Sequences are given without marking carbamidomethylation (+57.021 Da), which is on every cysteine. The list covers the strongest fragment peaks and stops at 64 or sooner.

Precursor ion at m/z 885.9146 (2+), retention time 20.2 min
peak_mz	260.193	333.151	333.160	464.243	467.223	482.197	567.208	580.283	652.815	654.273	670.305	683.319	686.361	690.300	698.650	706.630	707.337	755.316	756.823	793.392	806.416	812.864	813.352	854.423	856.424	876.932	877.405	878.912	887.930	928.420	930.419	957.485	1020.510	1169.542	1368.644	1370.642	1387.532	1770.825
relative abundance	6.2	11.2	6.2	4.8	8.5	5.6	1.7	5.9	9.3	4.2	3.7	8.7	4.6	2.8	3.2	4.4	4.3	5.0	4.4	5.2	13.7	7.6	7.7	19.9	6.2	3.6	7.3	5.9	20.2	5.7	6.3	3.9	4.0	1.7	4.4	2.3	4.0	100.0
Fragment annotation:
260.193	y(2)
333.160	b(3)
670.305	b(6)
690.300	y(6)-NH3
707.337	y(6)
812.864	b(15)^2+
877.405	prec-NH3^2+
957.485	y(8)
1770.825	prec
Putative peptide: NAFAHESGIHQDGM(+15.99)LK
Certainty: 0.90
Could also be: none
Mods: oxidation on M14
Elemental formula: C75H115N23O25S
Monoisotopic mass: 1769.8155 Da
Intensity explained: 42%
Cleavages seen: 6 of 15
Protein match: 2-isopropylmalate synthase (leuA, B8H607)
Species: Caulobacter vibrioides
Residues the ladder does not order: N1-F3, A4-E6, S7-G8, I9-H10, Q11-M14

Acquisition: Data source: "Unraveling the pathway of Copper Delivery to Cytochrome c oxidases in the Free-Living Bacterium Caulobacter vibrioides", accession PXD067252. This one is from Caulobacter vibrioides NA1000. The sample: strain: NA1000; material: whole cells. Enzyme used for proteolysis: trypsin. The instrument in this experiment was timsTOF Pro.